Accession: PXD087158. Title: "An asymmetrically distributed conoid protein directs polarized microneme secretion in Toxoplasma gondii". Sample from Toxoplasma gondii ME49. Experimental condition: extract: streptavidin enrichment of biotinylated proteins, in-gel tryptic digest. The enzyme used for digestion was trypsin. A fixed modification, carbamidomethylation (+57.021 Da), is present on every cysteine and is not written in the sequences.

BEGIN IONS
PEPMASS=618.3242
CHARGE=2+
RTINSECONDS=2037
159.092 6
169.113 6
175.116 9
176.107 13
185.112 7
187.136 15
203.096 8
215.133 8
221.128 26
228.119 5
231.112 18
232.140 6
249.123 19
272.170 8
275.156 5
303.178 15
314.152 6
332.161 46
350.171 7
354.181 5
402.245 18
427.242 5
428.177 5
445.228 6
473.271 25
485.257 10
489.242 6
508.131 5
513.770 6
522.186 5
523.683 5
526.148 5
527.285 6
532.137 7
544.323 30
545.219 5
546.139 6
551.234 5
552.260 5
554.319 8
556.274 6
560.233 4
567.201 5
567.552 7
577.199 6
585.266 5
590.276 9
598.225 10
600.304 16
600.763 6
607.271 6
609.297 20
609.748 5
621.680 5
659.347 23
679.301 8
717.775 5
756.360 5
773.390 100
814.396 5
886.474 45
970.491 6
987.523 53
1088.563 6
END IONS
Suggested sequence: FTTLNDAAVAGR (prob. 99%)
Elemental formula: C53H86N16O18 | Calculated monoisotopic mass: 1234.6306 Da | Intensity explained: 57% | Bonds covered: 10 of 11 | Protein match: Aminotransferase, class V superfamily protein (TGME49_300120, S8G1L7) | Location: 797-808 | Organism: Toxoplasma gondii | Precursor neutral mass: 1234.634 Da
Explained peaks: 175.12 -> y1, 221.13 -> a2, 231.11 -> b2-H2O, 232.14 -> y2, 249.12 -> b2, 303.18 -> y3, 332.16 -> b3-H2O, 350.17 -> b3, 402.25 -> y4, 485.26 -> y10-H2O(2+), 544.32 -> y6, 659.35 -> y7, 756.36 -> y8-NH3, 773.39 -> y8, 886.47 -> y9, 970.49 -> y10-NH3, 987.52 -> y10, 1088.56 -> y11